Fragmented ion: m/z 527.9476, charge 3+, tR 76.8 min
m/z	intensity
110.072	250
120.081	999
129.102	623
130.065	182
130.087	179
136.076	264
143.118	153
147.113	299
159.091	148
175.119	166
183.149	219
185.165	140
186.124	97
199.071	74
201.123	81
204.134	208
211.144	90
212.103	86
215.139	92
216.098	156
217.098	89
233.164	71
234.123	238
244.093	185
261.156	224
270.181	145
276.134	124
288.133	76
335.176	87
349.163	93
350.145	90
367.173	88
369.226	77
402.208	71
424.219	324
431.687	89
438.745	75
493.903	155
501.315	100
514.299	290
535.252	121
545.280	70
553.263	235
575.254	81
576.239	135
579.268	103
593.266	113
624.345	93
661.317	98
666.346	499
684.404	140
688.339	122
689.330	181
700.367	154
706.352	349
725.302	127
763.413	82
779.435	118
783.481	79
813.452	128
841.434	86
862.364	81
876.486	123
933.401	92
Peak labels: 147.11 [y1+]; 204.13 [y2+]; 261.16 [y3+]; 424.22 [y4+]; 553.26 [y5+]; 666.35 [y6+]; 779.44 [y7+]; 876.49 [y8+]; 438.75 [y8++]; 367.17 [b3+]; 593.27 [b5+]; 706.35 [b6+]; 402.21 [b7++]; 129.10 [y1-H2O+]; 130.09 [y1-NH3+]; 186.12 [y2-H2O+]; 535.25 [y5-H2O+]; 212.10 [b2-H2O+]; 349.16 [b3-H2O+]; 350.15 [b3-NH3+]; 575.25 [b5-H2O+]; 576.24 [b5-NH3+]; 288.13 [b5-H2O++]; 688.34 [b6-H2O+]; 689.33 [b6-NH3+]; 183.15 [int. LP-CO]; 211.14 [int. LP]; 110.07 [H immonium]; 136.08 [Y immonium]
Sequence: QTHPELPILEYGGK
Reliability: 99%
Modified residues: none
Calculated mass: 1580.8199 Da
Precursor mass error: +0.7 ppm
Intensity explained: 51%
Bonds covered: 10 of 13
Measured neutral mass: 1580.821 Da
Order not fixed by the main ion series: Q1-H3, P4-E5

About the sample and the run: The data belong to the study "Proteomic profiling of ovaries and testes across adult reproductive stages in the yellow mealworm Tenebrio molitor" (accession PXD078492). The sample comes from Tenebrio molitor. Experimental condition: material: ovary; time: 1 days post-eclosion. The proteins were cleaved with trypsin. MS2 spectra: HCD, acquired on Q Exactive HF.